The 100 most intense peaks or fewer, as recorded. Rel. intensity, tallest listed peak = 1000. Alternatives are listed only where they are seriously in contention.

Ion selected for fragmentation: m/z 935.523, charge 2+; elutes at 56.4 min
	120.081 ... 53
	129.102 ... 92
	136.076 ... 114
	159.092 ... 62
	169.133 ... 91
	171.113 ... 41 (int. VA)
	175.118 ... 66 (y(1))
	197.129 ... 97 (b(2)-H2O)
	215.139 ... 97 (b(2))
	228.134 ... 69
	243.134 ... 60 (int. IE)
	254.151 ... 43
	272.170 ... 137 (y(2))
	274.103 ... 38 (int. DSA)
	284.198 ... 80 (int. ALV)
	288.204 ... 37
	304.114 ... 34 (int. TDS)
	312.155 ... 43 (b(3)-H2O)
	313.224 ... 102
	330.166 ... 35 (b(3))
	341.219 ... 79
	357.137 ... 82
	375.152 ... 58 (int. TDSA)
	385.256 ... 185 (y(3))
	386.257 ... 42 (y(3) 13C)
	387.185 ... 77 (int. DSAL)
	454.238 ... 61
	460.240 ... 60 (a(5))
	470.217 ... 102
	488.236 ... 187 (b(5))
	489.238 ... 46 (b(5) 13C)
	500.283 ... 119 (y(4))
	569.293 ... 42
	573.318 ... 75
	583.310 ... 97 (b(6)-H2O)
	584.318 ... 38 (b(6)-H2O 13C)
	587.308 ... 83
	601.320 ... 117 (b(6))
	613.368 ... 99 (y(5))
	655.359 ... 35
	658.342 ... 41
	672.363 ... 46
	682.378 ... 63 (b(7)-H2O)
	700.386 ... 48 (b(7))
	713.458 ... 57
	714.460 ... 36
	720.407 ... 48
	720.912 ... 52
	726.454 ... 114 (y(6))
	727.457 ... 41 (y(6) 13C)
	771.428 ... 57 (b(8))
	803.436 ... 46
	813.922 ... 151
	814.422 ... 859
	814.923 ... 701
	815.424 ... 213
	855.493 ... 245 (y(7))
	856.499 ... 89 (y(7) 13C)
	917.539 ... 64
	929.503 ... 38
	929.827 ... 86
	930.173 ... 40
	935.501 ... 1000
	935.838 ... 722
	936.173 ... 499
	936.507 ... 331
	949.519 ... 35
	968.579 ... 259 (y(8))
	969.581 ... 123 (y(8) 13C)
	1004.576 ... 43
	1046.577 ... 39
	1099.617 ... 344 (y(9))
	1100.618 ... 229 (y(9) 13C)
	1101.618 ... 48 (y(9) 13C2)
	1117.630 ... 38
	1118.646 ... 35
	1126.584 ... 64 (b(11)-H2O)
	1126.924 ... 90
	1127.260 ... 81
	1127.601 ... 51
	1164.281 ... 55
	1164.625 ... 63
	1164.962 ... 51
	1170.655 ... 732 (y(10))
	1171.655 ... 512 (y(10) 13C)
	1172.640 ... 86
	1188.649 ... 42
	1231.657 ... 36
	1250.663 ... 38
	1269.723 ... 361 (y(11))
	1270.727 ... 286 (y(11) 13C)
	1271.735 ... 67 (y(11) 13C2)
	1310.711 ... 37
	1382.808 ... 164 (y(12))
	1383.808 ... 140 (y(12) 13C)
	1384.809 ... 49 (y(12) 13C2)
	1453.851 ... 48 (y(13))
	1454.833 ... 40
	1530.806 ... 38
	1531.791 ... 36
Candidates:
- LTDSALVAMIEIIDLPR, probability 99%
Mods: none | Formula: C83H144N20O26S | Share of listed intensity explained: 45% | Bonds covered: 15 of 16 | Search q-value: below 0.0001 | Order not fixed by the main ion series: L1-T2

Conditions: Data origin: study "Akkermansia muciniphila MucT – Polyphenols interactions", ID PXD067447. Organism of origin: Akkermansia muciniphila ATCC BAA-835. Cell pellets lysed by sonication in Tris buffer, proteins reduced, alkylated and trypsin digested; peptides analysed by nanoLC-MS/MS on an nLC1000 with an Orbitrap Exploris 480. Recorded for this sample: strain: MucT (ATCC BAA-835); material: cells; medium: basal medium; treatment: vehicle control; time: 21 h. Digest: trypsin. MS/MS on Orbitrap Exploris 480, fragmentation by HCD.